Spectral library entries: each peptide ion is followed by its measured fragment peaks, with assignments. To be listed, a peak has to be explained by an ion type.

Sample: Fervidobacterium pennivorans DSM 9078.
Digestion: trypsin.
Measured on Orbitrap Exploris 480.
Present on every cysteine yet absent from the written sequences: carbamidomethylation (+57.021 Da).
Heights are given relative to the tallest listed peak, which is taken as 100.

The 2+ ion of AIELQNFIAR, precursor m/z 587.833
BEGIN PEAKS
* 120.081  85 Imm-F
* 157.133  100 a2
* 175.119  22 y1
* 185.128  51 b2
* 246.156  14 y2
* 314.171  19 b3
* 359.239  8 y3
* 506.311  9 y4
* 620.351  30 y5
* 731.384  8 y6-NH3
* 748.410  38 y6
* 861.495  41 y7
* 990.535  60 y8
END PEAKS
Estimated probability: 99%